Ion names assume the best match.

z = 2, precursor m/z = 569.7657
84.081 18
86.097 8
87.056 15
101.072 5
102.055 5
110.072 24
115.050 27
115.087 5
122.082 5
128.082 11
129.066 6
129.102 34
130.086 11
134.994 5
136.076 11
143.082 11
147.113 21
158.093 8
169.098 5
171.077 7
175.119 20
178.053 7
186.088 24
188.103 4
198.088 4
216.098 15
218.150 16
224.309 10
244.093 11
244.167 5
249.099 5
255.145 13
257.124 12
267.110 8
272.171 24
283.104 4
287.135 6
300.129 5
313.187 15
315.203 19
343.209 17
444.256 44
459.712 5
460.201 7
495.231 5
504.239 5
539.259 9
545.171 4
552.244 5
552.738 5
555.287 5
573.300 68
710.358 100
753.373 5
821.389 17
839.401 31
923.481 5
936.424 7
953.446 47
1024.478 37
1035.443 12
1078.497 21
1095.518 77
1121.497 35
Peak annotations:
a1: 87.056
imm. E: 102.055
imm. H: 110.072
b1: 115.050
a2: 158.093
internal-AP: 169.098
y1: 175.119
b2: 186.088
internal-NE-28: 216.098
internal-NE: 244.093
internal-EH-18: 249.099
y2-17: 255.145
internal-EH: 267.110
y2: 272.171
b3-17: 283.104
b3: 300.129
y3: 343.209
y4: 444.256
y5-18: 555.287
y5: 573.300
y6: 710.358
y7-18: 821.389
y7: 839.401
y8-17: 936.424
y8: 953.446
y9: 1024.478
Top hit: (carb)-AANEHETAPR 90%
Mods: carbamylation on the N-terminus
Calculated monoisotopic mass: 1137.5163 Da
Error: +0.5 ppm
Matched intensity: 56%
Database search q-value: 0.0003
Precursor neutral mass: 1137.517 Da

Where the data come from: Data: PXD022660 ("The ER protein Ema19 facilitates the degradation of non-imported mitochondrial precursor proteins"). Species listed for the study: Chlamydomonas reinhardtii and Saccharomyces cerevisiae. Sample conditions: material: cell lysate; medium: full medium with 2% glucose; extract: GFP-Trap co-immunoprecipitation, on-bead tryptic digest. Protein digestion was performed with trypsin. Acquisition was done on Q Exactive HF. Peaks come from MaxQuant's processed lists, in which most multiply charged fragments are given as 1+.